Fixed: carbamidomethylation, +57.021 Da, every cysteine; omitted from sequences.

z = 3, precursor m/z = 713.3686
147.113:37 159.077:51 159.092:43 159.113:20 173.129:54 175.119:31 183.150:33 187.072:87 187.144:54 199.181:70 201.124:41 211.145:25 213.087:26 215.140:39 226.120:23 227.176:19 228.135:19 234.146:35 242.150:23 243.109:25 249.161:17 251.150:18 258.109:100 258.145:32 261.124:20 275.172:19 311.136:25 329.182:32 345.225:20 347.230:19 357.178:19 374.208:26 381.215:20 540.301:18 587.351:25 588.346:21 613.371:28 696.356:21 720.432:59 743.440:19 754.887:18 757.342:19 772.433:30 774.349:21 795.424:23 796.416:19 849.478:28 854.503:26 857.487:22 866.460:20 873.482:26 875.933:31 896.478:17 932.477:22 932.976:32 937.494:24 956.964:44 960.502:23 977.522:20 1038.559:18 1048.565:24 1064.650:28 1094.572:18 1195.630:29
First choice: DAAVAESWLFAQEPYLISK 0.99
PTMs: none; Elemental formula: C100H148N22O30; Theoretical neutral mass: 2137.0732 Da; Error: +5.0 ppm; Order not fixed by the main ion series: D1-A2, A5-L9, P14-L16
Peak annotations: 147.113 -> y1, 159.077 -> a2, 159.092 -> imm W, 187.072 -> b2, 234.146 -> y2, 242.150 -> int. AAV, 258.109 -> b3, 329.182 -> a4, 347.230 -> y3, 357.178 -> b4, 374.208 -> int. PYL, 720.432 -> y6, 849.478 -> y7, 932.477 -> y16-17(2+), 932.976 -> y16-17(2+) 13C, 960.502 -> y8-17, 977.522 -> y8, 1048.565 -> y9, 1195.630 -> y10

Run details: The sample was digested using trypsin. These are HCD spectra.